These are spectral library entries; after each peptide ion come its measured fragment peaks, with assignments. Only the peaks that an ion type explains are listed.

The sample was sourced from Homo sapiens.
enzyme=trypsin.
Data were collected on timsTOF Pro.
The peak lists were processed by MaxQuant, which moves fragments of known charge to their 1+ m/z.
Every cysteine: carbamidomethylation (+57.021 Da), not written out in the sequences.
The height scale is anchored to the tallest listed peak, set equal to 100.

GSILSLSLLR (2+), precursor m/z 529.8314
240.133 6 b(3)-18
288.157 2 internal SLS
314.207 2 internal SIL
371.228 2 b(4)
401.282 3 y(3)
488.320 15 y(4)
553.336 2 b(6)-18
601.403 33 y(5)
688.437 100 y(6)
801.521 80 y(7)
Certainty: confident

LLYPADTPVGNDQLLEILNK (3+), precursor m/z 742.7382
261.156 58 y(2)
374.236 17 y(3)
415.160 32 internal GNDQ
487.295 15 b(4)
581.297 39 internal PADTPV
616.368 38 y(5)
729.460 74 y(6)
774.403 100 b(7)
777.441 19 y(14)^2+
826.431 20 y(15)-17^2+
842.537 85 y(7)
910.480 39 y(17)-17^2+
1000.518 30 y(18)^2+
1085.634 38 y(9)
1199.672 15 y(10)
1256.625 27 b(12)
1256.684 29 y(11)
1452.797 76 y(13)
1836.979 98 y(17)
Certainty: confident